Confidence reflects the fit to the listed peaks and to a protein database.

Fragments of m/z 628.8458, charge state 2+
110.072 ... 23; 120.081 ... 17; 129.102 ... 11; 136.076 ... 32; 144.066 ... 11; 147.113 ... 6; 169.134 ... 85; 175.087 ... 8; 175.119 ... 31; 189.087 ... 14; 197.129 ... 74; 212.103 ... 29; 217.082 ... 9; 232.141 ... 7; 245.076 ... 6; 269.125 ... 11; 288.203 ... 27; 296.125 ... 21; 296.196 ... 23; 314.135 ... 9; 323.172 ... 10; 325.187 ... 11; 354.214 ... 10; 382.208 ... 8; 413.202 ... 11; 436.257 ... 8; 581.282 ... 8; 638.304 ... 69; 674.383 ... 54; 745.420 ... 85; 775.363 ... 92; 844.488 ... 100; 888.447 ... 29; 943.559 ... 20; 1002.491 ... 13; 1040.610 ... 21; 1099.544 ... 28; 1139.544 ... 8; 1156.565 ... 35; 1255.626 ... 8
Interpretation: DTPVVAGTVEIR (prob. 99%)
Mods: none | Precursor error: -0.1 ppm | Order not shown by the fragments: D1-T2, G7-E10
Assigned peaks:
  175.119 y1
  189.087 a2
  217.082 b2
  288.203 y2
  296.125 b3-H2O
  296.196 internal PVV
  314.135 b3
  413.202 b4
  674.383 y6
  745.420 y7
  844.488 y8
  943.559 y9
  1040.610 y10

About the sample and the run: Species listed for the study: Spodoptera frugiperda and Trichoplusia ni. Conditions of this sample: strain: Sf21; material: cells; extract: tryptic peptides, high pH reversed-phase prefractionated; method: MaxQuant Andromeda peak list, HCD FTMS. The protease used was trypsin. Peaks come from MaxQuant's processed lists, in which most multiply charged fragments are given as 1+.